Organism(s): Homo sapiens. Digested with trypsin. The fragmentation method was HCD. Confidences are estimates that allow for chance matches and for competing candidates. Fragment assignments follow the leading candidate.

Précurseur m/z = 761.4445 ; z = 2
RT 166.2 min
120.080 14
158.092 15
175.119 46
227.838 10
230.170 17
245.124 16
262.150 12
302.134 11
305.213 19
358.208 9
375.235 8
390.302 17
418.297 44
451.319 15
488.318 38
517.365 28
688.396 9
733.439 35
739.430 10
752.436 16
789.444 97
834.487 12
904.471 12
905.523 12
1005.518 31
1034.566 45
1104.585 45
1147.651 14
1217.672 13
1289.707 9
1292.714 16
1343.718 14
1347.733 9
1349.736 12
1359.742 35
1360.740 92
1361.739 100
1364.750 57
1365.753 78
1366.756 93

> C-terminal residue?
Arginine (R)

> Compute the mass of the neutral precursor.
That works out to 1520.874 Da: (m/z − 1.00728) × 2.

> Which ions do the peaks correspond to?
175.119 (y1 +R); 262.150 (y2 +S); 375.235 (y3 +L); 488.318 (y4 +I); 688.396 (y6 +AE); 789.444 (y7 +T); 904.471 (y8 +D); 1005.518 (y9 +T); 1104.585 (y10 +V); 418.297 (b1 +[+304.2071]-L); 517.365 (b2 +V); 733.439 (b4 +TD); 834.487 (b5 +T); 905.523 (b6 +A); 1034.566 (b7 +E); 1147.651 (b8 +I); 158.092 (y1-NH3); 245.124 (y2-NH3); 358.208 (y3-NH3); 390.302 (a1); 752.436 (precursor-H2O++); 302.134 (int. TAE); 305.213 (intact tag)

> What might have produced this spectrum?
1) [+304.2071]-LVTDTAEILSR	0.99

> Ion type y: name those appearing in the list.
y1, y2, y3, y4, y6, y7, y8, y9 and y10.

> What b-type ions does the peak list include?
b1, b2, b4, b5, b6, b7 and b8.

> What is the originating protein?
Zinc fingers and homeoboxes protein 2 (ZHX2, Q9Y6X8), residues 218 to 228.